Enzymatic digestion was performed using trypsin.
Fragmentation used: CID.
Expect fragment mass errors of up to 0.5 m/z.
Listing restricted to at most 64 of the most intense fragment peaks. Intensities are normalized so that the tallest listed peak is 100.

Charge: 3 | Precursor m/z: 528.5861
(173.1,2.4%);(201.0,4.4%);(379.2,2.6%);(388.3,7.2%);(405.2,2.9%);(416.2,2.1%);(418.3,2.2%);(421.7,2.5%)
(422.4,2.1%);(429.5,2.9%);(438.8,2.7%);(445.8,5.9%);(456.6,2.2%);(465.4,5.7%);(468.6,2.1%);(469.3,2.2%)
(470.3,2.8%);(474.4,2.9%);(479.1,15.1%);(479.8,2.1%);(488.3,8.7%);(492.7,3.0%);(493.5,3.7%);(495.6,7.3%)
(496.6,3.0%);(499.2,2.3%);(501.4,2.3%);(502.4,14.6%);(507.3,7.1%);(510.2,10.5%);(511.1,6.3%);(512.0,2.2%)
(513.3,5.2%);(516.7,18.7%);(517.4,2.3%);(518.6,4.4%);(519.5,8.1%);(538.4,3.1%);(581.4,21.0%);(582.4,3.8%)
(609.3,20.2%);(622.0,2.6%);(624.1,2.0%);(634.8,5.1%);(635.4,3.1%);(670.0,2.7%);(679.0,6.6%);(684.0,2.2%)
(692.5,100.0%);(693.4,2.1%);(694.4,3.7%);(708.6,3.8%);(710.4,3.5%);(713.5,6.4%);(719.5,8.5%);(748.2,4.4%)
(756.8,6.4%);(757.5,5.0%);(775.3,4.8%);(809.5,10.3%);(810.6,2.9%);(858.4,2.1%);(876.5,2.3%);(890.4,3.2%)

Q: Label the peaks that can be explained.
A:
| m/z | ion |
|---|---|
| 479.1 | b9-H2O++ |
| 488.3 | b9++ |
| 538.4 | y4 |
| 609.3 | y5 |
| 692.5 | y12++ |
| 719.5 | b13++ or y13-H2O++ |
| 775.3 | b7 |
| 809.5 | y7 |
| 810.6 | y7 isotope |
| 876.5 | b8 |

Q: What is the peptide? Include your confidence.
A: {"KAEDDSETVAEYVK": "confident, 99%"}